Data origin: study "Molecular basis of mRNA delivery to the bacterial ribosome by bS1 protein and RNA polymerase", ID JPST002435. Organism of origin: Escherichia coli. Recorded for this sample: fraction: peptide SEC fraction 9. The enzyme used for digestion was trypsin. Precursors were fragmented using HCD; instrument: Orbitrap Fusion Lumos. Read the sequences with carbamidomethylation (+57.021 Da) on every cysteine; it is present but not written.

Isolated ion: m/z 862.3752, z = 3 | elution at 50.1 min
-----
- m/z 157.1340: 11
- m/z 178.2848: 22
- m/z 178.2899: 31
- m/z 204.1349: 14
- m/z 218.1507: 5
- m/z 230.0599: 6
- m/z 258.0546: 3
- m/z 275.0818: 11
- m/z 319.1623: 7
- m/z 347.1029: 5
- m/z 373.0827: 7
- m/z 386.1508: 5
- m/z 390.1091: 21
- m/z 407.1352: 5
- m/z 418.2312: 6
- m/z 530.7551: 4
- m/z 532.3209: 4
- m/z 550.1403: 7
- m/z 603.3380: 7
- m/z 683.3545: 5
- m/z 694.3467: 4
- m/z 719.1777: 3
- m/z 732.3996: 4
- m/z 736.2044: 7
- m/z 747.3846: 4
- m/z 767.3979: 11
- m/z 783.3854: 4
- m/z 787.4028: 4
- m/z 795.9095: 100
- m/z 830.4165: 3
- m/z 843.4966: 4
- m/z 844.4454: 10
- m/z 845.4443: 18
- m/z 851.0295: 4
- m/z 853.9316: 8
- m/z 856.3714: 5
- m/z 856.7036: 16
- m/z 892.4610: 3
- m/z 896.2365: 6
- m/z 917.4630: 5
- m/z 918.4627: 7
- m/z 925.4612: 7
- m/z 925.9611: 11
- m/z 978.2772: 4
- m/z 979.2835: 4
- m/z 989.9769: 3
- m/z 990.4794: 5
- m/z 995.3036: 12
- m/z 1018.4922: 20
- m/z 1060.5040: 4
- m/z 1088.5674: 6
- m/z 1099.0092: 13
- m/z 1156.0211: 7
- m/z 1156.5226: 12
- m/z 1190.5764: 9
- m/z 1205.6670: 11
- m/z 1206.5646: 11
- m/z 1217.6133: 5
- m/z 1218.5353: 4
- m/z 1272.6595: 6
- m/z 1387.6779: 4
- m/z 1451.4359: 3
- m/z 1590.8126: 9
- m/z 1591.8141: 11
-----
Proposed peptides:
#1 CNDCGECVPQCPHQALQIVDGK | 99%
Calculated monoisotopic mass: 2584.0927 Da; Precursor mass error: +4.3 ppm; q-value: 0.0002; Protein: Putative glycyl-radical enzyme activating enzyme YjjW (yjjW, P39409); Residues the ladder does not order: C1-N2, P12-Q14, A15-I18, G21-K22
Peak assignments: 204.1349 -> y2, 319.1623 -> y3, 418.2312 -> y4, 843.4966 -> y8, 1205.6670 -> y11, 603.3380 -> y11^2, 683.3545 -> y12^2, 747.3846 -> y13^2, 1590.8126 -> y14, 795.9095 -> y14^2, 845.4443 -> y15^2, 925.4612 -> y16^2, 989.9769 -> y17^2, 1018.4922 -> y18^2, 1156.0211 -> y20^2, 275.0818 -> b2, 390.1091 -> b3, 550.1403 -> b4, 736.2044 -> b6, 896.2365 -> b7, 995.3036 -> b8, 787.4028 -> y14-NH3^2, 258.0546 -> b2-NH3, 373.0827 -> b3-NH3, 719.1777 -> b6-NH3, 978.2772 -> b8-NH3, 856.3714 -> parent-H2O^3, 856.7036 -> parent-NH3^3, 347.1029 -> internal CGE, 386.1508 -> internal PQC, 925.9611 -> y16^2 iso1, 979.2835 -> b8-NH3 iso1, 990.4794 -> y17^2 iso1, 1156.5226 -> y20^2 iso1, 1591.8141 -> y14 iso1